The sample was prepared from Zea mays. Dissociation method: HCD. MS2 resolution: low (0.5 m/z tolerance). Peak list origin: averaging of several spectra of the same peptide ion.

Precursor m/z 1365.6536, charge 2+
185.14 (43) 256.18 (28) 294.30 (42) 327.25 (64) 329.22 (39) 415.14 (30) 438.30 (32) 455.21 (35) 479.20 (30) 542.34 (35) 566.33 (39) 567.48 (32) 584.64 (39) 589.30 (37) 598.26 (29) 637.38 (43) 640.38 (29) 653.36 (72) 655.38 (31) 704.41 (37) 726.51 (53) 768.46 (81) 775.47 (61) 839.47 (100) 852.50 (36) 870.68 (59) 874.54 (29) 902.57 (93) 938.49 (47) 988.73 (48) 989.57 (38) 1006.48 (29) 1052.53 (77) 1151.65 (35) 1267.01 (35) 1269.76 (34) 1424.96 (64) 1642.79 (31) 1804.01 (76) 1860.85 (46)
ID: ALAAQEAAGSGPPGQGTTINVADSSANM(ox)K
Estimated confidence: very strong
Modified residues: oxidation on M28
Elemental formula: C111H184N34O44S
Backbone bonds with an ion: 19 of 28
Order taken from the database: A1-L2, G9-S10, P12-Q15, G16-T17, T18-I19, A26-N27, M28-K29
Fragment annotation: b2 at 185.14, b3 at 256.18, y2 at 294.30, b4 at 327.25, b5-NH3 at 438.30, b5 at 455.21, y4 at 479.20, y5 at 566.33, b6 at 584.64, b7-H2O at 637.38, y6 at 653.36, b7 at 655.38, b8 at 726.51, y7 at 768.46, y8 at 839.47, b10-H2O at 852.50, b10 at 870.68, y18^2 at 902.57, y9 at 938.49, b12-H2O at 1006.48, y10 at 1052.53, y12 at 1267.01, y14 at 1424.96, y18 at 1804.01, y19 at 1860.85